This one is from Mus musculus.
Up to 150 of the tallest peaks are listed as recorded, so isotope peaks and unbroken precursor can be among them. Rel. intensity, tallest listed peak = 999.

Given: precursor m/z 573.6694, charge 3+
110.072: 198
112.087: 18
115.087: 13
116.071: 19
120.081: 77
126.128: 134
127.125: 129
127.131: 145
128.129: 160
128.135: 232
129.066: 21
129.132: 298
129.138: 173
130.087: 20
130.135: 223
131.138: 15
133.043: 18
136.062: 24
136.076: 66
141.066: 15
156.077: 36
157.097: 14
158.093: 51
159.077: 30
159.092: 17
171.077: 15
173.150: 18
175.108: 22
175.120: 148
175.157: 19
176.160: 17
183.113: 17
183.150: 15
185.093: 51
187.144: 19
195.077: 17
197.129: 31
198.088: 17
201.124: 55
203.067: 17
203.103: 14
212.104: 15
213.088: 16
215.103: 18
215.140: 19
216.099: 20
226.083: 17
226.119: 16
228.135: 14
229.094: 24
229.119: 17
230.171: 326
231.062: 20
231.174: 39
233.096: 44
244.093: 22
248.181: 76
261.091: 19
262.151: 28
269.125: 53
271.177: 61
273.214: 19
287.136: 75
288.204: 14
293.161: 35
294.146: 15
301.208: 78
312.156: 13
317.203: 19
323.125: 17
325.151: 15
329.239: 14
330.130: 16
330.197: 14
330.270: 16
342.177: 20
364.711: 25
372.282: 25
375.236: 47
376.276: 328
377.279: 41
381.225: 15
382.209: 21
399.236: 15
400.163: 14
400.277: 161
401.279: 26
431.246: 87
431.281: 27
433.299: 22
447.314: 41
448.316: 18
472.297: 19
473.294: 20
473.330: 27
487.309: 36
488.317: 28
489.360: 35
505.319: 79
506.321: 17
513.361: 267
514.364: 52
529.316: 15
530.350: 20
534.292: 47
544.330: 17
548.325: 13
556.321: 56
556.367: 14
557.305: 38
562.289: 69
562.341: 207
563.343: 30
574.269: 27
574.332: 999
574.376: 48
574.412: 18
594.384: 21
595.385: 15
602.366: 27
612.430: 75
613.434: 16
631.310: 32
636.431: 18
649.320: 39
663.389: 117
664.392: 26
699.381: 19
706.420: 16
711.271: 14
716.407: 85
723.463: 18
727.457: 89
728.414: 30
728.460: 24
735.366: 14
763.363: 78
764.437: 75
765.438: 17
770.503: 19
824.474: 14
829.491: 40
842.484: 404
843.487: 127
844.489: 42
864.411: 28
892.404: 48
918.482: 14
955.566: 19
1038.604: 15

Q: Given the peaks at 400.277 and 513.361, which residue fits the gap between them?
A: They sit 113.084 apart, and that matches leucine or isoleucine (L/I) (residue mass 113.084).

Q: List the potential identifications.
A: [TMT6plex]-AVLVN[Deamidated]N[Deamidated]ITTGEK[TMT6plex]
Confidence: 0.99
Not ruled out: none close

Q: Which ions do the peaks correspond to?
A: 126.128 -> tag reporter | 127.125 -> tag reporter | 127.131 -> tag reporter | 128.129 -> tag reporter | 128.135 -> tag reporter | 129.132 -> tag reporter | 129.138 -> tag reporter | 130.135 -> tag reporter | 131.138 -> tag reporter | 230.171 -> tag ion | 231.174 -> tag ion iso1 | 273.214 -> a1 | 301.208 -> b1 | 330.130 -> int. VN[Deamidated]N[Deamidated] | 372.282 -> a2 | 376.276 -> y1 | 377.279 -> y1 iso1 | 400.277 -> b2 | 401.279 -> b2 iso1 | 487.309 -> y2-H2O | 505.319 -> y2 | 506.321 -> y2 iso1 | 513.361 -> b3 | 514.364 -> b3 iso1 | 544.330 -> y3-H2O | 562.341 -> y3 | 563.343 -> y3 iso1 | 612.430 -> b4 | 613.434 -> b4 iso1 | 663.389 -> y4 | 664.392 -> y4 iso1 | 727.457 -> b5 | 728.460 -> b5 iso1 | 764.437 -> y5 | 765.438 -> y5 iso1 | 824.474 -> b6-H2O | 842.484 -> b6 | 843.487 -> b6 iso1 | 844.489 -> b6 iso2 | 955.566 -> b7 | 1038.604 -> b8-H2O

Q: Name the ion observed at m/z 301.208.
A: m/z 301.208 corresponds to b1, i.e. the first residue (A), charge 1+.

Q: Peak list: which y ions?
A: y1, y2, y3, y4 and y5.